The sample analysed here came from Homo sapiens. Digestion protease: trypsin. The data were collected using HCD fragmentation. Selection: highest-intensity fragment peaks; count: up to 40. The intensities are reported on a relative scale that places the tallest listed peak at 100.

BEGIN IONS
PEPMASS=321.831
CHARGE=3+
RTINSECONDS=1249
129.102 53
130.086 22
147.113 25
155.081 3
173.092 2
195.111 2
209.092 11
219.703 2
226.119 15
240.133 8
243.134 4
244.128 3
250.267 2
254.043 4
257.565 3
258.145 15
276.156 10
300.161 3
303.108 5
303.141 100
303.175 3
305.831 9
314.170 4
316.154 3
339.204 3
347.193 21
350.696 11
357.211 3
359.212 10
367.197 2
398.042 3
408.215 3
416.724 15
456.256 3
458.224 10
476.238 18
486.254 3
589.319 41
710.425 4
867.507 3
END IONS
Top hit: MDKLEAEK
Posterior probability: 0.99
Molecular formula: C40H70N10O15S
Theoretical neutral mass: 962.4743 Da
Matched intensity: 59%
Bonds covered: 7 of 7
From protein: Coiled-coil domain-containing protein 6 (CCDC6, Q16204)
Taxon: Homo sapiens
Residues the ladder does not order: none
What each peak is: 147.113 = y1 +K; 276.156 = y2 +E; 347.193 = y3 +A; 476.238 = y4 +E; 589.319 = y5 +L; 359.212 = y6++ +K; 416.724 = y7++ +D; 129.102 = y1-H2O; 130.086 = y1-NH3; 258.145 = y2-H2O; 458.224 = y4-H2O; 350.696 = y6-NH3++; 408.215 = y7-NH3++; 316.154 = p-NH3+++; 243.134 = int. LE; 244.128 = int. DK; 314.170 = int. LEA; 357.211 = int. DKL; 486.254 = int. DKLE